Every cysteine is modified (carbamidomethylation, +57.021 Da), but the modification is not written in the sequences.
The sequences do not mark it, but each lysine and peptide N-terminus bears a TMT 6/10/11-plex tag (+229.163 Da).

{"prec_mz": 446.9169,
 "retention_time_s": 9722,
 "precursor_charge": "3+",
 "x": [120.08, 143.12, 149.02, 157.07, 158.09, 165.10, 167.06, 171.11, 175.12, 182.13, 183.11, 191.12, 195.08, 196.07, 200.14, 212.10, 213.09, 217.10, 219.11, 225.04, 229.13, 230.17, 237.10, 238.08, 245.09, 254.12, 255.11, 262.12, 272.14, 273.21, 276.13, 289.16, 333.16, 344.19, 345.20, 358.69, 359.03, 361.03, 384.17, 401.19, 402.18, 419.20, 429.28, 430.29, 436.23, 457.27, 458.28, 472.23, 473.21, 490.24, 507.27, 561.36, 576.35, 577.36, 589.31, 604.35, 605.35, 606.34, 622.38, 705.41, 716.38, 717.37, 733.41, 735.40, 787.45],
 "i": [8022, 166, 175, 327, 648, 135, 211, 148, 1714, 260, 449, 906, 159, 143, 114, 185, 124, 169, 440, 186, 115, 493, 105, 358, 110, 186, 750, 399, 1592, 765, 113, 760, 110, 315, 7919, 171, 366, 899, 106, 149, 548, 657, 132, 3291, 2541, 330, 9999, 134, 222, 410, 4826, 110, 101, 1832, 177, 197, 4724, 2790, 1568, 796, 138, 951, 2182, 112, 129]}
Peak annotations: y1 +R = 175.12; y2 +N = 289.16; y3 +F = 436.23; y4 +A = 507.27; y5 +V = 606.34; b1 +D = 345.20; b2 +L = 458.28; b3 +F = 605.35; b4 +Q = 733.41; y1-NH3 = 158.09; y2-NH3 = 272.14; y3-NH3 = 419.20; y4-NH3 = 490.24; y5-NH3 = 589.31; y6-NH3 = 717.37; b4-NH3 = 716.38; a2 = 430.29; a3 = 577.36; a4 = 705.41; int. VA-CO = 143.12; int. VA = 171.11; int. AF-CO = 191.12; int. AF = 219.11; int. FN = 262.12; int. FQ = 276.13; int. AFN = 333.16; immonium F = 120.08; cleaved tag = 230.17
Leading candidate: DLFQVAFNR [99%]
Modified residues: only the fixed ones
Chemical formula: C59[13C]4H96N15[15N]O16
Calculated monoisotopic mass: 1337.7295 Da
Mass error: -0.5 ppm
Explained intensity: 85%
Cleavages seen: 8 of 8
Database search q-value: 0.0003
From protein: Cytoplasmic dynein 1 heavy chain 1 (DYNC1H1, Q14204)
Protein's organism: Homo sapiens
Observed mass: 1337.729 Da
Stretches of unproven order: none

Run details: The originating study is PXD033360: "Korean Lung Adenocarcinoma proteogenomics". The biological source of the sample is Homo sapiens. The sample: material: lung tissue; clinical group: never-smoker lung adenocarcinoma without EGFR or ALK alteration; extract: tryptic peptides, high-pH reversed-phase fraction, global proteome; fraction: 19. Digestion was done with trypsin. Peptides were fragmented with HCD and the spectra were recorded on Q Exactive.